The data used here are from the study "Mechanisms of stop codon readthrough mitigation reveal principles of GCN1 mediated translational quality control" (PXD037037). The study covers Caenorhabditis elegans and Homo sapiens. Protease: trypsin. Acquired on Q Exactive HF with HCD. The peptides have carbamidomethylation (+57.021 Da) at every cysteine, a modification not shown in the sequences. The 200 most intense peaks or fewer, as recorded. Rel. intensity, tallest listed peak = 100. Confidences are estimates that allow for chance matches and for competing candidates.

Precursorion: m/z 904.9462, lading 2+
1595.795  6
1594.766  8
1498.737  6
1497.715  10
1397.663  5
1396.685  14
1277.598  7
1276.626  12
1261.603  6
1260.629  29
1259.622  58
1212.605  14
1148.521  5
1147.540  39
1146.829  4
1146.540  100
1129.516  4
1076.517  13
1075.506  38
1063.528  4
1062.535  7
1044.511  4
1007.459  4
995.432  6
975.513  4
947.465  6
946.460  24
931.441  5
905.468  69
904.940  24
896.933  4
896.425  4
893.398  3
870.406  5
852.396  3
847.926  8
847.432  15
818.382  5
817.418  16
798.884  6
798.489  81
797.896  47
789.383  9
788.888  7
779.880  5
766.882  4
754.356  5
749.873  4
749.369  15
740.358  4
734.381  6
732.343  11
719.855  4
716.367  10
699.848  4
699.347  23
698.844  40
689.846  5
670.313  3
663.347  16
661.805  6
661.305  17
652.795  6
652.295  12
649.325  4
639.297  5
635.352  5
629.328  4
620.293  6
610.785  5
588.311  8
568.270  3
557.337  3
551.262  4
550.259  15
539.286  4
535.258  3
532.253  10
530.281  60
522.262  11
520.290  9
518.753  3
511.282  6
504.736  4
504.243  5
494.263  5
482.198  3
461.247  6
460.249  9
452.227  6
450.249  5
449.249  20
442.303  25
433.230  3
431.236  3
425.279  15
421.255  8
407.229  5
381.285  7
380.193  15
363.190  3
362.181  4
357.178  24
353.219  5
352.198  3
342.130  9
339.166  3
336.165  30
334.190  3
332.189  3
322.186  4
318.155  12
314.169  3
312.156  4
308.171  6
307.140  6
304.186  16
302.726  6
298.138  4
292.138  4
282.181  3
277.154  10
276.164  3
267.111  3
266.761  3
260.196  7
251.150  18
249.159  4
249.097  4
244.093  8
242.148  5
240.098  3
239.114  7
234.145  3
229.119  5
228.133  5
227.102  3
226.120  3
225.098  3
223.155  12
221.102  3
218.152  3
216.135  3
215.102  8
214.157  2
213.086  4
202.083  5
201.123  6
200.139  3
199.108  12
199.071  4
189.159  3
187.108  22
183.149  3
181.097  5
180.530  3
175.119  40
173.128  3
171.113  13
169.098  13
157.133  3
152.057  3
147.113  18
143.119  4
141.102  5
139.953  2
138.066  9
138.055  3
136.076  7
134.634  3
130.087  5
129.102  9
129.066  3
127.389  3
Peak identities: y10 at 1146.540, y11 at 1259.622, y14^2 at 797.896, y1 at 175.119, y12^2 at 698.844, y10 isotope at 1147.540, y9 at 1075.506, internal-PTH at 336.165, y11 isotope at 1260.629, y8 at 946.460, precursor^2 at 904.940, y12^2 isotope at 699.347, a2 at 187.108, internal-PTHL at 449.249, internal-HL at 251.150, y7 at 817.418, b6 at 663.347, y15^2 at 847.432, y13^2 at 749.369, b5 at 550.259, y12 at 1396.685, internal-GL at 171.113, y9 isotope at 1076.517, internal-HL-CO at 223.155, internal-PTH-H2O at 318.155, internal-PT at 199.108, b5-H2O at 532.253, y13 at 1497.715, y6 at 716.367, internal-PTHLA at 520.290, y14-NH3^2 at 789.383, y4 at 460.249, b2 at 215.102, y5 at 588.311, y14-H2O^2 at 788.888, internal-TH at 239.114, internal-LD-CO at 201.123, y8 isotope at 947.465, b7 at 734.381, internal-PT-H2O at 181.097, a6 at 635.352, internal-LD at 229.119, internal-PTHL isotope at 450.249, y12-H2O^2 at 689.846, y13^2 isotope at 749.873, y13-H2O^2 at 740.358, y12^2 2nd isotope at 699.848, internal-GL-CO at 143.119, internal-HLA at 322.186, y10-NH3 at 1129.516, precursor-NH3^2 at 896.425, precursor-NH3^2 isotope at 896.933, b5 isotope at 551.262, b3 at 312.156, internal-THL at 352.198, internal-LAE at 314.169, internal-THL-H2O at 334.190, internal-TH-H2O at 221.102
Top candidate: DVPTHLAEETQQGLDR (prob. 0.99)
Mods: none; Elemental formula: C75H121N23O29; Theoretical neutral mass: 1807.8701 Da; Error: +4.3 ppm; Source protein: Activator of Hsp90 ATPase AHSA1-like N-terminal domain-containing protein (ahsa-1, Q93168); Measured neutral mass: 1807.878 Da